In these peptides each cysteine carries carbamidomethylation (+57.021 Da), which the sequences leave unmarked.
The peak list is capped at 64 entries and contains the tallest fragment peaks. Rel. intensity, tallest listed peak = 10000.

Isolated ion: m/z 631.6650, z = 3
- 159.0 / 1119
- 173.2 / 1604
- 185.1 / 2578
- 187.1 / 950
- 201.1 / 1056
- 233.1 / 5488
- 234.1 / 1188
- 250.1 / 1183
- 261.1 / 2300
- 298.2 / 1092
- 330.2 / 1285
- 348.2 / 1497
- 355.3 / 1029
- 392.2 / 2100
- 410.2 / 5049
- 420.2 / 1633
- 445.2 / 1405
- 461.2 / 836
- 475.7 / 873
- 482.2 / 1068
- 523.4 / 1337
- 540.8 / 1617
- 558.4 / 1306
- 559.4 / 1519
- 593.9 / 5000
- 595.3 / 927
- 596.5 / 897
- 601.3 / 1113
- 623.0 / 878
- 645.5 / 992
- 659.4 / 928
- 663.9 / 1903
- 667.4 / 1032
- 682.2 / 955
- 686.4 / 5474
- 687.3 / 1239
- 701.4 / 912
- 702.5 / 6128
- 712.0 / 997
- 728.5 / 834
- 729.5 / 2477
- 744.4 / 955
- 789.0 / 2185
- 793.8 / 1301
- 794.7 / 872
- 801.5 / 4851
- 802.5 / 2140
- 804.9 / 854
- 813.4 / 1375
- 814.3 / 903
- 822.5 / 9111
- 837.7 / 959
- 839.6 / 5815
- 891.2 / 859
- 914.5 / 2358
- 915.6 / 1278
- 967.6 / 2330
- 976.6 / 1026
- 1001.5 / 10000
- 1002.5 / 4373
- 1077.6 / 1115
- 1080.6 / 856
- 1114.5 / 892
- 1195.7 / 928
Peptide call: LK[Label:13C(6)15N(2)]GEMMDLQHGSLFLR[Label:13C(6)15N(4)] [99%]
PTMs: a heavy SILAC label on K2 and a heavy SILAC label on R16
Explained intensity: 38%
Bond coverage: 15 of 15
Protein: L-lactate dehydrogenase A chain (LDHA, P00338)
Position in protein: 58-73
Order taken from the database: none
Labelled peaks:
- 185.1: y1
- 250.1: b2
- 298.2: y2
- 445.2: y3
- 540.8: y9^2
- 558.4: y4
- 593.9: y15^3
- 645.5: y5
- 659.4: b12-H2O^2
- 663.9: y11^2
- 702.5: y6
- 729.5: y12^2
- 793.8: y13^2
- 813.4: b7
- 814.3: b7 M+1
- 822.5: y14^2
- 839.6: y7
- 967.6: y8
- 1080.6: y9
- 1195.7: y10

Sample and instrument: Source species: Homo sapiens. Recorded for this sample: strain: HEK293 Flp-In T-REx; material: whole cell lysate; medium: SILAC DMEM high glucose with 10% dialyzed FBS; time: 72 h after siRNA transfection; silac mix: TRABD siRNA versus non-targeting siRNA. Enzyme used for proteolysis: trypsin. These are HCD spectra acquired on Orbitrap Ascend. The fragment scans are low resolution (about ±0.5 m/z).